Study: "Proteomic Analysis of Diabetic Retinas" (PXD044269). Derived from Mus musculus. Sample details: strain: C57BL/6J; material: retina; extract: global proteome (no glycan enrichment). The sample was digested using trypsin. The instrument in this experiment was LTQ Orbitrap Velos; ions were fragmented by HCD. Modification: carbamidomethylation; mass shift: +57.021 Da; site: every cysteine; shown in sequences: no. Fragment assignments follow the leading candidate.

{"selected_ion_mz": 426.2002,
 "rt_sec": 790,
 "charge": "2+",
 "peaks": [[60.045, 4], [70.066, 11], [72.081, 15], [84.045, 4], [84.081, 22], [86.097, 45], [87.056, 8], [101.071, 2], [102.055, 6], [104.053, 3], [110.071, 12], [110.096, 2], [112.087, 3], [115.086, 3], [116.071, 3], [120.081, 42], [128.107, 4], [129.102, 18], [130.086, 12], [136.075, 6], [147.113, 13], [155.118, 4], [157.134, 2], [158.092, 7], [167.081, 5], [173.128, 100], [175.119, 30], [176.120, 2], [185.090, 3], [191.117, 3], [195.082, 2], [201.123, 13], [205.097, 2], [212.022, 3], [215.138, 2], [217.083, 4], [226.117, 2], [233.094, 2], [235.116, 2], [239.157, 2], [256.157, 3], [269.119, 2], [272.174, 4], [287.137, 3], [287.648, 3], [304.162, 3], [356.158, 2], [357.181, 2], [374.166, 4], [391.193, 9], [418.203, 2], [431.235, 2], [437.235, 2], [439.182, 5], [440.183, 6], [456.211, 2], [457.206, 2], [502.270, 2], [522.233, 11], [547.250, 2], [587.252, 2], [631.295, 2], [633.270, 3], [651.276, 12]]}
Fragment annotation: [(60.045, "a1"), (84.045, "E-H2O immonium"), (86.097, "L/I immonium"), (102.055, "E immonium"), (104.053, "M immonium"), (112.087, "R-NH3 immonium"), (158.092, "y1-NH3"), (173.128, "a2"), (175.119, "y1"), (176.120, "y1 iso1"), (201.123, "b2"), (217.083, "int SE"), (287.137, "y2-NH3"), (304.162, "y2"), (374.166, "y3-NH3"), (391.193, "y3"), (522.233, "y4"), (633.270, "y5-H2O"), (651.276, "y5")]
Matches:
#1 SLEMSER: firm, 99%
Mods: none
Elemental formula: C33H58N10O14S
Calculated monoisotopic mass: 850.3855 Da
Precursor mass error: +0.4 ppm
Bonds covered: 5 of 6
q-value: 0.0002
Protein match: cAMP-dependent protein kinase type II-alpha regulatory subunit (Prkar2a, P12367)
Protein's organism: Mus musculus
Neutral mass: 850.386 Da
Order taken from the database: S1-L2